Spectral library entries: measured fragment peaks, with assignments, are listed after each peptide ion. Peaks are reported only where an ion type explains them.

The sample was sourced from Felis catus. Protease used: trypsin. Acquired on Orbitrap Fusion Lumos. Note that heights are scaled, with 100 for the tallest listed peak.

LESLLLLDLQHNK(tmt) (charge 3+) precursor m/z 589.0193
102.0546 / 11 imm(E)
110.0709 / 15 imm(H)
173.1279 / 26 int SL-CO
199.1798 / 21 int LL-CO
201.1227 / 43 int SL
215.1384 / 81 a(2)
227.1747 / 28 int LL
229.1176 / 9 int LD
230.1696 / 31 tag ion
243.1333 / 67 b(2)
296.1961 / 10 int SLL-H2O
312.1546 / 38 b(3)-H2O
314.1909 / 19 y(3)++
314.2070 / 37 int SLL
330.1653 / 33 b(3)
342.2017 / 28 int LLD
369.7080 / 16 y(4)-NH3++
376.2750 / 48 y(1)
425.2386 / 14 b(4)-H2O
427.2905 / 17 int SLLL
434.7632 / 16 y(5)++
455.2850 / 14 int LLLD
490.3175 / 86 y(2)
492.2759 / 23 y(6)++
548.8179 / 50 y(7)++
605.3600 / 54 y(8)++
627.3759 / 100 y(3)
661.9017 / 36 y(9)++
737.4229 / 11 y(4)-H2O
738.4075 / 20 y(4)-NH3
755.4338 / 33 y(4)
761.9592 / 24 y(11)++
762.4601 / 26 y(11)++ M+1
868.5172 / 23 y(5)
983.5430 / 48 y(6)
1096.6256 / 33 y(7)
1209.7098 / 15 y(8)
Probability correct: 99%

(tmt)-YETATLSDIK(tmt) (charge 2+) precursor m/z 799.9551
230.1692 / 100 tag ion
365.2368 / 10 a(1)
376.2748 / 64 y(1)
393.2323 / 20 b(1)
489.3585 / 57 y(2)
494.2785 / 8 a(2)
522.2764 / 18 b(2)
595.3293 / 7 a(3)
604.3863 / 11 y(3)
623.3232 / 13 b(3)
691.4167 / 17 y(4)
694.3619 / 13 b(4)
790.9465 / 13 p-H2O++
795.4064 / 16 b(5)
804.5016 / 14 y(5)
905.5474 / 7 y(6)
908.4865 / 8 b(6)
976.5884 / 11 y(7)
995.5248 / 7 b(7)
1077.6354 / 9 y(8)
1092.5363 / 11 b(8)-H2O
1110.5443 / 50 b(8)
1206.6743 / 16 y(9)
1223.6320 / 15 b(9)
Probability correct: 99%

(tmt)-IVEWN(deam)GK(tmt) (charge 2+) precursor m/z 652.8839
230.1688 / 76 tag ion
315.2581 / 28 a(1)
343.2523 / 46 b(1)
376.2739 / 27 y(1)
433.2947 / 100 y(2)
442.3204 / 16 b(2)
543.3673 / 7 a(3)
548.3210 / 35 y(3)
571.3618 / 34 b(3)
643.8806 / 8 p-H2O++
729.4434 / 7 a(4)
734.3995 / 23 y(4)
757.4412 / 8 b(4)
863.4410 / 14 y(5)
872.4662 / 54 b(5)
962.5093 / 28 y(6)
Probability correct: 99%

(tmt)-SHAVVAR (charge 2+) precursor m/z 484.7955
110.0708 / 11 imm(H)
112.0863 / 8 imm(R-NH3)
175.1181 / 100 y(1)
229.1286 / 19 y(2)-NH3
230.1693 / 43 tag ion
246.1550 / 10 y(2)
289.2055 / 9 a(1)
312.6857 / 63 b(4)++
317.2008 / 21 b(1)
326.6975 / 10 y(6)++
328.1971 / 9 y(3)-NH3
345.2223 / 8 y(3)
362.2203 / 29 b(5)++
426.2648 / 12 a(2)
444.2908 / 9 y(4)
454.2595 / 32 b(2)
475.7888 / 23 p-H2O++
476.2815 / 11 p-NH3++
515.3276 / 19 y(5)
525.2967 / 69 b(3)
624.3646 / 79 b(4)
652.3860 / 26 y(6)
723.4318 / 48 b(5)
794.4655 / 27 b(6)
Probability correct: 99%